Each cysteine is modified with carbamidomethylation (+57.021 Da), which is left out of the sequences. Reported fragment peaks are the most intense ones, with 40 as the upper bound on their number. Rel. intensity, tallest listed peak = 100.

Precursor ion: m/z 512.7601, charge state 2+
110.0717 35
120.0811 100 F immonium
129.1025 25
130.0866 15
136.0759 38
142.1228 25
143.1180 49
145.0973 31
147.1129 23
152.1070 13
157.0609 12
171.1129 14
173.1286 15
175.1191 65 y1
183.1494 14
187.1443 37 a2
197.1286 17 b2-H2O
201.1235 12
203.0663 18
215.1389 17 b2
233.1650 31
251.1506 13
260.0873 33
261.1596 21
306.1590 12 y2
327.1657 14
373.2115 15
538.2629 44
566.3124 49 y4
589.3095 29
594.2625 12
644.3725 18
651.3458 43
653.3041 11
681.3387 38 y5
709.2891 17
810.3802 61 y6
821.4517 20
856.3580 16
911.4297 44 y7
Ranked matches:
- LTEDFIMR [confident]
Modifications: none | Chemical formula: C45H73N11O14S | Calculated monoisotopic mass: 1023.5059 Da | Share of listed intensity explained: 40% | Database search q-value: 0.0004 | Measured neutral mass: 1023.506 Da

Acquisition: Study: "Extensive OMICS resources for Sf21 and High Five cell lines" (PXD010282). The study covers Spodoptera frugiperda and Trichoplusia ni. Recorded for this sample: strain: Sf21; material: cells; extract: tryptic peptides, high pH reversed-phase prefractionated; method: MaxQuant Andromeda peak list, HCD FTMS. Digestion of the proteins employed trypsin. Fragment m/z values are singly charged equivalents where a charge could be assigned, and as recorded otherwise.